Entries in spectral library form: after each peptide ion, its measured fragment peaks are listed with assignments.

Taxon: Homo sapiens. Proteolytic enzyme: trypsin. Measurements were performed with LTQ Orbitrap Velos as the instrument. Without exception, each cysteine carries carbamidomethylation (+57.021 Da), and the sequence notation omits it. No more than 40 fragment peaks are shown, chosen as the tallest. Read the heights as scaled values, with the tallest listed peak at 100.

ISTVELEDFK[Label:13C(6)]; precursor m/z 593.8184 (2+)
- 84.045 (6%) imm(E-H2O)
- 86.097 (100%) imm(L/I)
- 89.098 (8%)
- 102.055 (4%) imm(E)
- 120.081 (7%) imm(F)
- 135.122 (12%) y1-H2O
- 136.106 (6%) y1-NH3
- 153.133 (12%) y1
- 155.118 (9%)
- 171.076 (4%)
- 173.128 (37%) a2
- 183.113 (10%) b2-H2O
- 197.128 (3%)
- 201.123 (19%) b2
- 215.139 (6%) int(EL-CO)
- 224.139 (5%)
- 225.123 (5%) int(EL-H2O)
- 229.119 (7%) int(VE)
- 243.134 (7%) int(EL)
- 245.077 (6%) int(ED)
- 252.133 (3%)
- 266.149 (6%)
- 270.144 (6%)
- 282.189 (5%) y2-H2O
- 284.160 (7%) b3-H2O
- 300.201 (32%) y2
- 330.164 (5%) int(TVE)
- 358.161 (7%) int(LED)
- 415.225 (9%) y3
- 417.196 (4%) int(STVE)
- 469.193 (4%)
- 487.204 (3%) int(ELED)
- 526.260 (5%) y4-H2O
- 544.272 (10%) y4
- 657.355 (11%) y5
- 768.374 (5%)
- 786.398 (12%) y6
- 885.461 (5%) y7
- 986.529 (5%)
- 1073.542 (4%) y9
Est. probability: 0.99